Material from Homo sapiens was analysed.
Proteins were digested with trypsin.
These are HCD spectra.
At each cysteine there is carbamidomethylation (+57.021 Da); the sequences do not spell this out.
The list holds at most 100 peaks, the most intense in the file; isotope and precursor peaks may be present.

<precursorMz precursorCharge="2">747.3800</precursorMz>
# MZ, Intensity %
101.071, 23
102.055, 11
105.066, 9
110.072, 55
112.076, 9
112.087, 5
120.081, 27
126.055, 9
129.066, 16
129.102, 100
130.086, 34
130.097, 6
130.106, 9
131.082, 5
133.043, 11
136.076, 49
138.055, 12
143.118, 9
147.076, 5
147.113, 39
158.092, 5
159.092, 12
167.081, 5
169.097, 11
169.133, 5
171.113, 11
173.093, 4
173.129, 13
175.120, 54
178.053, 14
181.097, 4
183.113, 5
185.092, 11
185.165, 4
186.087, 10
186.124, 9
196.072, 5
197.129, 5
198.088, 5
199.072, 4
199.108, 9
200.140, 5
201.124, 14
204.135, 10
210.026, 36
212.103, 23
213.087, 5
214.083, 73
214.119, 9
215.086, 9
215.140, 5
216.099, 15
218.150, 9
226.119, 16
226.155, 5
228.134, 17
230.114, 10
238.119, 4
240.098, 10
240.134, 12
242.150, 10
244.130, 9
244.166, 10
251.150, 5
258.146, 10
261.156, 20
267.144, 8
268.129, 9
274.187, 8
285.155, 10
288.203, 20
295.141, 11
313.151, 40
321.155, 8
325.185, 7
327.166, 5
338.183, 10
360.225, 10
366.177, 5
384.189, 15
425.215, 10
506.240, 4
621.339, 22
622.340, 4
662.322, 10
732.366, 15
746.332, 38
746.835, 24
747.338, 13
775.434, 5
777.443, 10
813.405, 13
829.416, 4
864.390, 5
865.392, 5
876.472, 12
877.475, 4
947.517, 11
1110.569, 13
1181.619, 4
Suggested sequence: (+42.01)-GNVAYATSTGGIVNK, confident
Modified residues: acetylation on the N-terminus; Chemical formula: C64H104N18O23; Monoisotopic mass: 1492.7522 Da; Matched intensity: 37%; Observed mass: 1492.745 Da
Peaks accounted for: 129.102 y1-H2O, 130.086 y1-NH3, 130.106 y1-H2O isotope, 136.076 immonium Y, 147.113 y1, 186.087 a2, 196.072 b2-H2O, 198.088 TGG-H2O internal, 214.083 b2, 215.086 b2 isotope, 216.099 TGG internal, 228.134 GGI internal, 244.130 y2-NH3, 261.156 y2, 285.155 a3, 295.141 b3-H2O, 313.151 b3, 360.225 y3, 366.177 b4-H2O, 384.189 b4, 775.434 y8, 876.472 y9, 877.475 y9 isotope, 947.517 y10, 1181.619 y12